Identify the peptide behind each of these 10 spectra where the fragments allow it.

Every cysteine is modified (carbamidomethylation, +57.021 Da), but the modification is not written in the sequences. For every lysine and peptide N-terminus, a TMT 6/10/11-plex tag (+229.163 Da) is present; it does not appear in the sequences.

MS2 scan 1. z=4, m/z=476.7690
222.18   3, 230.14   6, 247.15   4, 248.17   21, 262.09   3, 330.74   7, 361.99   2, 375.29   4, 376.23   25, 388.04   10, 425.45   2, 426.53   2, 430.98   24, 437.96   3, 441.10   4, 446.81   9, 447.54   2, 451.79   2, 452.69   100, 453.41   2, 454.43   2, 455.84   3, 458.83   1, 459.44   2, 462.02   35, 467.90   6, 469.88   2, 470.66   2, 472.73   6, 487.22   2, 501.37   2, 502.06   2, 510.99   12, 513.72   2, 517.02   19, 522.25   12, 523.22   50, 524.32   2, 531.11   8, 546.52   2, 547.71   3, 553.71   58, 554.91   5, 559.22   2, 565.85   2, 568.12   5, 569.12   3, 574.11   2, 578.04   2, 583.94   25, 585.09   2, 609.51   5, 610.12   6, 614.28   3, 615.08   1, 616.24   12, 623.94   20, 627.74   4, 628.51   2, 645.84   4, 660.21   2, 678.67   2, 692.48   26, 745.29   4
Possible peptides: no confident match

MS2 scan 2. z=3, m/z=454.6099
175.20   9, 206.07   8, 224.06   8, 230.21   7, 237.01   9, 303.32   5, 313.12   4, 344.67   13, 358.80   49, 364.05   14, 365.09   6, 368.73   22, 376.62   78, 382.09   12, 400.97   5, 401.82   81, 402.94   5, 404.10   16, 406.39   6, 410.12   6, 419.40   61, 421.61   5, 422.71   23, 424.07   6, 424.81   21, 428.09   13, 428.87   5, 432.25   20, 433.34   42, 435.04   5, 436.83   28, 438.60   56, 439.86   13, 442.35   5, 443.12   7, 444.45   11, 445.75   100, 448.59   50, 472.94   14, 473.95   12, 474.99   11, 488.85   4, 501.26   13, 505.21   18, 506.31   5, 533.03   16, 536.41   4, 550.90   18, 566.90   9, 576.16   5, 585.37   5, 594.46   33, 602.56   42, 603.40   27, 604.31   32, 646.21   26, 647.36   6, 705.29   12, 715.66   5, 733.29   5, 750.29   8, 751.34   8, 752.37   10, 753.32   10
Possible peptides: unidentified

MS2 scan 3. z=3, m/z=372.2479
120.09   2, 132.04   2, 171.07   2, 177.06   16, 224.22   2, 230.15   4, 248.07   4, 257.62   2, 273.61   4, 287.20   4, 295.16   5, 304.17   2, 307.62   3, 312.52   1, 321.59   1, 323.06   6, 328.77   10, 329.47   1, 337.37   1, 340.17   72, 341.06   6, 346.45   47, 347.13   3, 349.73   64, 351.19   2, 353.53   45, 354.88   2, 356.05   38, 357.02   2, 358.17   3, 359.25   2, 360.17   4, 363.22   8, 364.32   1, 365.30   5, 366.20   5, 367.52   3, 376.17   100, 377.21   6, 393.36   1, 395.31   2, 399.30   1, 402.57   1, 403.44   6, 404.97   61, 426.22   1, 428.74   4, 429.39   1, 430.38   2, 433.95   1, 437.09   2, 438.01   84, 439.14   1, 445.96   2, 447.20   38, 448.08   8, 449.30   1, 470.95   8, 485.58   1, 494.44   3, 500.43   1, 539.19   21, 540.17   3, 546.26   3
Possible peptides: unidentified

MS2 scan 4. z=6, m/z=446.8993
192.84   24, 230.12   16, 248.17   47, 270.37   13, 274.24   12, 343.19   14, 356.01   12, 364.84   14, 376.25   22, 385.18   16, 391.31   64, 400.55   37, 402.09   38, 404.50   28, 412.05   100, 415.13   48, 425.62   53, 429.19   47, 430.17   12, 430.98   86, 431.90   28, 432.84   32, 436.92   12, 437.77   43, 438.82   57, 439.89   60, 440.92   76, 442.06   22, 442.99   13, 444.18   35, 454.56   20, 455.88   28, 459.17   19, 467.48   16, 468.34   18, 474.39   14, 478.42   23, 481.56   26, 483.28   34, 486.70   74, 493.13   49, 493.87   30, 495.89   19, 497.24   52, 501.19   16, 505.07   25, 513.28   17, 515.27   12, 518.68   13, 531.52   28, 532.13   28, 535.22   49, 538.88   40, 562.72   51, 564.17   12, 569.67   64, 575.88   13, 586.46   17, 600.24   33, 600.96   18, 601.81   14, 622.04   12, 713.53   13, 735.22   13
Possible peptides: none found

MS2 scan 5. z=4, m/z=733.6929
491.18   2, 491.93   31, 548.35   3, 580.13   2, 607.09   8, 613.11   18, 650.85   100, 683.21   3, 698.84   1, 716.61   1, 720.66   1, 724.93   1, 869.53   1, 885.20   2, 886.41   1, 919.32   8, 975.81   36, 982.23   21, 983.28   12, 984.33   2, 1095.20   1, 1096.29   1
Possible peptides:
  KKTDTLLYSVLPPSVANELR: fairly high, 90%
Explained intensity: 89% | Cleavages seen: 2 of 19
Peak identities:
491.18   2 = none, 491.93   31 = y9^2, 548.35   3 = y10^2, 580.13   2 = none, 607.09   8 = none, 613.11   18 = b10^3, 650.85   100 = b11^3, 683.21   3 = none, 698.84   1 = none, 716.61   1 = none, 720.66   1 = none, 724.93   1 = none, 869.53   1 = none, 885.20   2 = none, 886.41   1 = none, 919.32   8 = b10^2, 975.81   36 = b11^2, 982.23   21 = y9, 983.28   12 = y9+i, 984.33   2 = none, 1095.20   1 = none, 1096.29   1 = none

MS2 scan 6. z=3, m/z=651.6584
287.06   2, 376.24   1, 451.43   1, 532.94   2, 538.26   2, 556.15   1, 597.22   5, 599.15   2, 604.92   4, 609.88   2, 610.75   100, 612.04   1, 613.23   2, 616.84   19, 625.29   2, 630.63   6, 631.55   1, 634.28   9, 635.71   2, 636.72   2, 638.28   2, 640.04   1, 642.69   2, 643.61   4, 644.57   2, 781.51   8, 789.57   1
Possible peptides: unassigned

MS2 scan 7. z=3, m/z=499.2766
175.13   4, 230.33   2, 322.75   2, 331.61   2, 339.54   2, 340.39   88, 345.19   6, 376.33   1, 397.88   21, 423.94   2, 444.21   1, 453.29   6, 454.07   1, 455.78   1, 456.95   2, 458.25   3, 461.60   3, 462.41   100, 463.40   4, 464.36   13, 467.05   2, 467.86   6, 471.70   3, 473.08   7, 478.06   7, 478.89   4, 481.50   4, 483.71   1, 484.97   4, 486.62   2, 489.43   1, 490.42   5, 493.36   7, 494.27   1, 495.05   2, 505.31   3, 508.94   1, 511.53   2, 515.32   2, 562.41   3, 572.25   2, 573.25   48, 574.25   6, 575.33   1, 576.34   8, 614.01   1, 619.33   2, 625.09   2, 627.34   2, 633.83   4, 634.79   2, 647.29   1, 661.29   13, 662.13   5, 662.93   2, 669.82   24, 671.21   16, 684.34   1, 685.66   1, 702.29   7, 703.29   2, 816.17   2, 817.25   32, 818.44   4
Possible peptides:
  DIDEDFKR: fairly high, 90%
Explained intensity: 66% | Cleavages seen: 6 of 7
Peak identities:
175.13   4 = y1, 230.33   2 = none, 322.75   2 = none, 331.61   2 = none, 339.54   2 = none, 340.39   88 = y3^2, 345.19   6 = b1, 376.33   1 = none, 397.88   21 = y4^2, 423.94   2 = none, 444.21   1 = none, 453.29   6 = none, 454.07   1 = none, 455.78   1 = none, 456.95   2 = none, 458.25   3 = b2, 461.60   3 = none, 462.41   100 = y5^2, 463.40   4 = none, 464.36   13 = none, 467.05   2 = none, 467.86   6 = none, 471.70   3 = none, 473.08   7 = none, 478.06   7 = none, 478.89   4 = none, 481.50   4 = none, 483.71   1 = none, 484.97   4 = none, 486.62   2 = none, 489.43   1 = none, 490.42   5 = none, 493.36   7 = none, 494.27   1 = none, 495.05   2 = none, 505.31   3 = none, 508.94   1 = none, 511.53   2 = none, 515.32   2 = none, 562.41   3 = none, 572.25   2 = none, 573.25   48 = b3, 574.25   6 = b3+i, 575.33   1 = none, 576.34   8 = y7^2, 614.01   1 = none, 619.33   2 = none, 625.09   2 = none, 627.34   2 = none, 633.83   4 = none, 634.79   2 = none, 647.29   1 = none, 661.29   13 = b7^2 or y3-H2O, 662.13   5 = none, 662.93   2 = none, 669.82   24 = none, 671.21   16 = none, 684.34   1 = none, 685.66   1 = none, 702.29   7 = b4, 703.29   2 = b4+i, 816.17   2 = none, 817.25   32 = b5, 818.44   4 = b5+i

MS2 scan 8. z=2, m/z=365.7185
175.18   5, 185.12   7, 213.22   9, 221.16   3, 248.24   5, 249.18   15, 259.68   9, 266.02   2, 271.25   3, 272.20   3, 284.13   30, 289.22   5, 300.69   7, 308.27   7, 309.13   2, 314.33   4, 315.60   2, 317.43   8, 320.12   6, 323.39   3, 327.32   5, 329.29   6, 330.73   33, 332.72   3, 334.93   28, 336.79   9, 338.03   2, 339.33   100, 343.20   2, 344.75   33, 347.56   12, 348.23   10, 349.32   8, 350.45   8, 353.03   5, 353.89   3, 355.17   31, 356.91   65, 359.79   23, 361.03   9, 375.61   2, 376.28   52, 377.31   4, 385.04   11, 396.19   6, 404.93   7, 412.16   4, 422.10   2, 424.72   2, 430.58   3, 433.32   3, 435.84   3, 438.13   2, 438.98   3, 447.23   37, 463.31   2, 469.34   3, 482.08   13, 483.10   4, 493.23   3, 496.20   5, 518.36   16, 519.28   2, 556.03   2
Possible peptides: unassigned

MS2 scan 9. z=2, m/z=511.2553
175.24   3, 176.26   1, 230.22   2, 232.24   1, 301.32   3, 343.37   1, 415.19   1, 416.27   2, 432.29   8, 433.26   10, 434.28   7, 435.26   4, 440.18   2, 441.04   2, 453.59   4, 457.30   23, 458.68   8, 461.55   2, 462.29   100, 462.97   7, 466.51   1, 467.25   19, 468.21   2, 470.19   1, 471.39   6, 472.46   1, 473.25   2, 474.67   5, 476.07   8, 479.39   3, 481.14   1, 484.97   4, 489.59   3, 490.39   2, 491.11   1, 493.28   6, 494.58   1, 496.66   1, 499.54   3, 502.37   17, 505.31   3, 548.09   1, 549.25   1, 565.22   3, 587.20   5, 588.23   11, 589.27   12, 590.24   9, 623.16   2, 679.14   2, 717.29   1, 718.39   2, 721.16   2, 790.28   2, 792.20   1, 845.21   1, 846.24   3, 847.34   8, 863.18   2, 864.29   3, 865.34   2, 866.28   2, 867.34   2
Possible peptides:
  APS[Phospho]PQGR: very low, 30%
Peak identities:
175.24   3 = y1, 176.26   1 = none, 230.22   2 = none, 232.24   1 = none, 301.32   3 = b1, 343.37   1 = none, 415.19   1 = none, 416.27   2 = none, 432.29   8 = none, 433.26   10 = none, 434.28   7 = none, 435.26   4 = none, 440.18   2 = none, 441.04   2 = none, 453.59   4 = none, 457.30   23 = y4, 458.68   8 = none, 461.55   2 = none, 462.29   100 = parent-H3PO4^2, 462.97   7 = none, 466.51   1 = none, 467.25   19 = b3-H3PO4, 468.21   2 = b3-H3PO4+i, 470.19   1 = none, 471.39   6 = none, 472.46   1 = none, 473.25   2 = none, 474.67   5 = none, 476.07   8 = none, 479.39   3 = none, 481.14   1 = none, 484.97   4 = none, 489.59   3 = none, 490.39   2 = none, 491.11   1 = none, 493.28   6 = none, 494.58   1 = none, 496.66   1 = none, 499.54   3 = none, 502.37   17 = parent-H2O^2, 505.31   3 = none, 548.09   1 = none, 549.25   1 = none, 565.22   3 = b3, 587.20   5 = none, 588.23   11 = none, 589.27   12 = none, 590.24   9 = none, 623.16   2 = none, 679.14   2 = none, 717.29   1 = none, 718.39   2 = none, 721.16   2 = none, 790.28   2 = none, 792.20   1 = none, 845.21   1 = none, 846.24   3 = none, 847.34   8 = b6, 863.18   2 = none, 864.29   3 = none, 865.34   2 = none, 866.28   2 = none, 867.34   2 = none

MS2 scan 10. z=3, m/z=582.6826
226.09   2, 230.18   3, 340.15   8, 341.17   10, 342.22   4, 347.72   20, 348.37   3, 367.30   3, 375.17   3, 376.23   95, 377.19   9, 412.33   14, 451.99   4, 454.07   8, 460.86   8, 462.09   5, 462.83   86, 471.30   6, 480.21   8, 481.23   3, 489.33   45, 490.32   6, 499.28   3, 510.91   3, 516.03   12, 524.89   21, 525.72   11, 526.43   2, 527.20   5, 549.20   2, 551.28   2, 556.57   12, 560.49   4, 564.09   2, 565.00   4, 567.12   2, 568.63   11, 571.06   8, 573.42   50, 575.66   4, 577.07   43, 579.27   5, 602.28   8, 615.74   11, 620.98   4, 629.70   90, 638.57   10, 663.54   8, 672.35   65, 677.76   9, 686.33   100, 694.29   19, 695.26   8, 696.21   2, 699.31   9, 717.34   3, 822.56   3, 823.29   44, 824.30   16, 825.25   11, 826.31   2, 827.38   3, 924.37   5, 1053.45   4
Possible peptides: no reliable match

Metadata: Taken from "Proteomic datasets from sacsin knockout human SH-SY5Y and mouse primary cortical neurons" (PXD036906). Taxonomy: Mus musculus. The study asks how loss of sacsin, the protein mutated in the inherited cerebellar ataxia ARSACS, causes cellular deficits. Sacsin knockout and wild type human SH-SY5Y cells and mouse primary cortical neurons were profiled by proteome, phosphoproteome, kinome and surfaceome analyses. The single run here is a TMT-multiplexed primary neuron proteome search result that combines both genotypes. Peptides were produced with trypsin as the protease. For these spectra the fragmentation method was CID. MS2 resolution: low (0.5 m/z tolerance).